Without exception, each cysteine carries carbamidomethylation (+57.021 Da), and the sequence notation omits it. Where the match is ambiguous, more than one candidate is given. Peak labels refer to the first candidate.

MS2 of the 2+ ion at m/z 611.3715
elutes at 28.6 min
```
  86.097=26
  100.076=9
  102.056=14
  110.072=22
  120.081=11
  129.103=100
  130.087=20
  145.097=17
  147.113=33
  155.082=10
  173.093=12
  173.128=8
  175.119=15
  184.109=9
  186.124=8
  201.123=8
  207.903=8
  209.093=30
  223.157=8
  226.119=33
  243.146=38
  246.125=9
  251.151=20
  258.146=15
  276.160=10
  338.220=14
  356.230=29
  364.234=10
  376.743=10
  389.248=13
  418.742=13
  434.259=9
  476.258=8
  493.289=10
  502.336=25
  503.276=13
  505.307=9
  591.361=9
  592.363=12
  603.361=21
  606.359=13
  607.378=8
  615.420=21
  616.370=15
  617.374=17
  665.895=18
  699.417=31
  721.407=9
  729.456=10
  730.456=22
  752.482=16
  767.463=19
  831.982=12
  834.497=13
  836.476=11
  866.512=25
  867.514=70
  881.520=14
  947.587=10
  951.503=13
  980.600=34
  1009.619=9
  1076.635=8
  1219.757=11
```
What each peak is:
147.113	y1
276.160	y2
616.370	y5
729.456	y6
866.512	y7
243.146	b2
356.230	b3
493.289	b4
129.103	y1-H2O
130.087	y1-NH3
258.146	y2-H2O
226.119	b2-NH3
338.220	b3-H2O
476.258	b4-NH3
364.234	internal-IHI
86.097	imm L/I
102.056	imm E
110.072	imm H
Match: NKIHIINLEK - confident
Precursor error: +3.5 ppm | Bond coverage: 6 of 9 | Order taken from the database: N1-K2, I6-L8

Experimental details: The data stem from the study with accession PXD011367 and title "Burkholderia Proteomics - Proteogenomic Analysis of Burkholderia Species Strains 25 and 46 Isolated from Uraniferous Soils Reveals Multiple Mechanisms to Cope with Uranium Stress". organism=Burkholderia sp. H5.7(2011). The sample: strain: SRS-46; genome: SAMN08567954; material: cells; treatment: untreated (no uranium); dose: 0 µM uranium; time: 1 day; medium: 4 M medium with 0.04% yeast extract. Digest: trypsin. Data were collected on Q Exactive.